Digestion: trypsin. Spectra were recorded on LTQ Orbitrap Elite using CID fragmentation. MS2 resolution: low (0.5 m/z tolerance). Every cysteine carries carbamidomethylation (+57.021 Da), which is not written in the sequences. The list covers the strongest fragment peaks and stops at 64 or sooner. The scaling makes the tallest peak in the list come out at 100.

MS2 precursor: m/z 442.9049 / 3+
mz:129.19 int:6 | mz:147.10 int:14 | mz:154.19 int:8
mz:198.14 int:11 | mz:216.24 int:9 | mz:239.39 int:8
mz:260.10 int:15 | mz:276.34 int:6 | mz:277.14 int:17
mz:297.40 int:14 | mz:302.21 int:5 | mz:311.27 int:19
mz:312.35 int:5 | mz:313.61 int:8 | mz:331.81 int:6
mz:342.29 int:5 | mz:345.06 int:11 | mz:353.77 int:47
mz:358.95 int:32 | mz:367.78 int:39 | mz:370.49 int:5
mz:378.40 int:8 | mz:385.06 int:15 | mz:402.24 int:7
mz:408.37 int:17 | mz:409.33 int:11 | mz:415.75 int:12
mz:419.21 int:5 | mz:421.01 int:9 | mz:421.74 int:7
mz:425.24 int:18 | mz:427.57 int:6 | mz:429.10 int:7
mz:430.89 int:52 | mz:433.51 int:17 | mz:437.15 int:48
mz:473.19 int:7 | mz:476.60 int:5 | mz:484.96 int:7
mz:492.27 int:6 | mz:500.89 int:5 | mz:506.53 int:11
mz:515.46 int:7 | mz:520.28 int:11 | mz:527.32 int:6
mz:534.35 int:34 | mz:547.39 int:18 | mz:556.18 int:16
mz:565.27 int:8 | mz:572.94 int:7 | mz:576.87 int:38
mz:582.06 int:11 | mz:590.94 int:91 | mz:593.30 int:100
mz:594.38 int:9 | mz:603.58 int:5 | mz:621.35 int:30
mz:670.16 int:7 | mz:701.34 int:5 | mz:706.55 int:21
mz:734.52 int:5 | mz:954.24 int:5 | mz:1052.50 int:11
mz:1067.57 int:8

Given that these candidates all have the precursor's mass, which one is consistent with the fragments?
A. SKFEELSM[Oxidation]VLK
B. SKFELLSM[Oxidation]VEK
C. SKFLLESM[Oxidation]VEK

Choose A, SKFEELSM[Oxidation]VLK.

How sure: 99%
Matched peaks: 147.10: y1, 198.14: b2-H2O, 216.24: b2, 260.10: y2, 297.40: y5^2, 302.21: b5-H2O^2, 311.27: b5^2, 342.29: y3-NH3, 353.77: y6^2, 358.95: y3 or b6-H2O^2, 367.78: b6^2, 402.24: b7-H2O^2, 437.15: p-H2O^3, 484.96: b8^2, 492.27: b4, 534.35: b9^2, 547.39: y9-H2O^2, 556.18: y9^2, 582.06: b10-H2O^2, 590.94: b10^2, 593.30: y5, 594.38: y5+i, 621.35: b5, 706.55: y6, 734.52: b6, 1067.57: b9